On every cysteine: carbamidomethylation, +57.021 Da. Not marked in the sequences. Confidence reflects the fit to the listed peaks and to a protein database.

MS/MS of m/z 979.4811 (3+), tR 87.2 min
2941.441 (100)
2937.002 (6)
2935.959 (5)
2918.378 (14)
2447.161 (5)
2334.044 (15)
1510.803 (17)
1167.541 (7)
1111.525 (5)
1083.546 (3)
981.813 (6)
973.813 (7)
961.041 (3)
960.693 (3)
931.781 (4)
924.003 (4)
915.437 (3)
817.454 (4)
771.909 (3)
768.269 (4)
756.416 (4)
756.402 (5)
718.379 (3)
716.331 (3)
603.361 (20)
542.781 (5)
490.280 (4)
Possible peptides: {"SGYLSCFRPGWDGLGSIHEVDLPAFR": 0.60, "something else": 0.40}
Neutral mass: 2935.421 Da
Fragment annotation:
mz,ion
490.28,y4
603.36,y5
718.38,y6
817.45,y7
973.81,precursor-NH3+++
1083.55,y9
1167.54,b21++
1510.80,y14
2334.04,b21
2447.16,b22

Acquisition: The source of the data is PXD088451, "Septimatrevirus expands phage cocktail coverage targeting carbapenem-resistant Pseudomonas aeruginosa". enzyme=trypsin. Instrument of acquisition: timsTOF HT.